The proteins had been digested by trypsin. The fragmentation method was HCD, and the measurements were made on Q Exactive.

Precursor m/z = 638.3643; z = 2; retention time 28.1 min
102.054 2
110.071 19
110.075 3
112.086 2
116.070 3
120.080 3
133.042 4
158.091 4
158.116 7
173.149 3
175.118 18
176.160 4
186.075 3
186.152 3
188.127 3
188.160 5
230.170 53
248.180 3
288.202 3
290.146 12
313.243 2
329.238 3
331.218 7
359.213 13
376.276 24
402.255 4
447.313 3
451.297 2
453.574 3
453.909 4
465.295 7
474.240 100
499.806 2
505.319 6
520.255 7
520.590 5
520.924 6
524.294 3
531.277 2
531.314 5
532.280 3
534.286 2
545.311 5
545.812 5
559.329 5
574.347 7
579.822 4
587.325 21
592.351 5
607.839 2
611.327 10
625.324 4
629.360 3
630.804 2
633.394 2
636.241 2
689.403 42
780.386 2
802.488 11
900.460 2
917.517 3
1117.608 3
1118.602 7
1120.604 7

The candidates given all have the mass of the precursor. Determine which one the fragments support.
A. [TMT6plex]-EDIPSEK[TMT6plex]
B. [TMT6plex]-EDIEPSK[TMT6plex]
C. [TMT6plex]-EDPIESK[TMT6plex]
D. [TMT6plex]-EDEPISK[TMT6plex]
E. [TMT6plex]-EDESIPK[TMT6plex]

A
Matched b and y ions stand at 10 for A, 8 for B, 7 for C, 6 for D and 6 for E.

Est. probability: 0.99
Ions assigned:
- imm. E, 102.054
- tag ion, 230.170
- a1, 331.218
- b1, 359.213
- y1, 376.276
- b2, 474.240
- y2, 505.319
- a3, 559.329
- b3, 587.325
- y3, 592.351
- precursor-H2O^2, 629.360
- y4, 689.403
- y5, 802.488
- b6, 900.460
- y6, 917.517